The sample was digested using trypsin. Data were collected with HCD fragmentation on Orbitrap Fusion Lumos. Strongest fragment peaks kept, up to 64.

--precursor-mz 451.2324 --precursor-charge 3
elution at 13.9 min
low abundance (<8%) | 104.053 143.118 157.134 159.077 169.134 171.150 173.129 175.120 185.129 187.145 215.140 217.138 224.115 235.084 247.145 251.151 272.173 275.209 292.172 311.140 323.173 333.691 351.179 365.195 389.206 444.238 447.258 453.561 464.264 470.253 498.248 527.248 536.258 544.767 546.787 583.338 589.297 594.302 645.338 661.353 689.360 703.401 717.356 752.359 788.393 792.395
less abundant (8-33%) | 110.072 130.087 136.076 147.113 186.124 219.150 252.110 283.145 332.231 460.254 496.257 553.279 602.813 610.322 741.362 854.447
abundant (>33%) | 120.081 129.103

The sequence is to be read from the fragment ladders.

From precursor m/z 451.2324 and charge 3+, the neutral mass comes to 1350.675 Da.

y series, C-terminal end first, starting from the mass of water plus a proton (19.018):
y1 147.113: +128.095 = K
y2 275.209: +128.096 = K
y3 332.231: +57.022 = G
y4 447.258: +115.027 = D
y5 610.322: +163.064 = Y
y6 741.362: +131.040 = M
y7 854.447: +113.085 = L/I
Last y ion to MH+: 497.24 = an unresolved gap

Reading the b ions from the N-terminus, with a proton (1.007) as the start:
b2 247.145: +246.138 = a gap, perhaps F + V
b4 498.248: +251.103 = a gap, perhaps H + N

Partial sequence: [gap 246.138][gap 251.103]LMYDGKK. Mass does not tell L from I, so L stands for either.

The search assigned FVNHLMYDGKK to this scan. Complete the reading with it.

The gap of 246.138 is FV, calculated 246.137.
The gap of 251.103 is NH, calculated 251.102.
Calculated mass 1350.675 Da; observed 1350.675 Da.

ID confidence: very strong, 99%
Ion assignments: 104.053 = imm(M), 110.072 = imm(H), 120.081 = imm(F), 129.103 = y1-H2O, 130.087 = y1-NH3, 136.076 = imm(Y), 147.113 = y1, 186.124 = internal GK, 219.150 = a2, 224.115 = internal NH-CO, 247.145 = b2, 251.151 = internal HL, 252.110 = internal NH, 275.209 = y2, 332.231 = y3, 351.179 = internal VNH, 365.195 = internal NHL, 447.258 = y4, 464.264 = internal VNHL, 470.253 = a4, 496.257 = y8²⁺, 498.248 = b4, 544.767 = y9-NH3²⁺, 553.279 = y9²⁺, 594.302 = b5-NH3, 602.813 = y10²⁺, 610.322 = y5, 741.362 = y6, 854.447 = y7